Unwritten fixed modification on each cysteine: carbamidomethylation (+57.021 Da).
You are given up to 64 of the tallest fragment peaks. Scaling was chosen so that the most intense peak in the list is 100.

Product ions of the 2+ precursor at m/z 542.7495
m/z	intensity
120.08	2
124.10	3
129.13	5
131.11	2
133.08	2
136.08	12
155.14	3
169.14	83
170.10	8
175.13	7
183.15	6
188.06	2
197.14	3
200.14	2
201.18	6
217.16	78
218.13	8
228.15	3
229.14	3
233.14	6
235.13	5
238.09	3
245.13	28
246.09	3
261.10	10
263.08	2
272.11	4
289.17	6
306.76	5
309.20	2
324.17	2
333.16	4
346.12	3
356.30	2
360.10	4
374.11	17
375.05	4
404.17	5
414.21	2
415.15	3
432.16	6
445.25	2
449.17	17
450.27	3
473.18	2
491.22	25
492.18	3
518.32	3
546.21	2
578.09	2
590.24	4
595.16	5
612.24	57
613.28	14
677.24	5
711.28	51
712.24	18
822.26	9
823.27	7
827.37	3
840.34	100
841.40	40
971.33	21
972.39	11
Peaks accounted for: 175.13: y1 | 289.17: y2 | 449.17: y3 | 612.24: y4 | 711.28: y5 | 840.34: y6 | 971.33: y7 | 245.13: b2 | 374.11: b3 | 473.18: b4 | 272.11: y2-NH3 | 432.16: y3-NH3 | 595.16: y4-NH3 | 822.26: y6-H2O | 217.16: a2 | 346.12: a3 | 445.25: a4 | 136.08: imm Y | 375.05: b3 iso1 | 450.27: y3 iso1 | 613.28: y4 iso1 | 712.24: y5 iso1 | 841.40: y6 iso1 | 972.39: y7 iso1
Peptide matches:
#1 LMEVYCNR (prob. 99%)
Modified residues: only the fixed ones
Formula: C45H73N13O14S2
Theoretical neutral mass: 1083.4841 Da
Explained intensity: 67%
Cleavages seen: 7 of 7
Residues the ladder does not order: none

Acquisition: Organism(s): Plasmodium berghei anka. Low-resolution MS/MS; allow 0.5 m/z on fragment masses.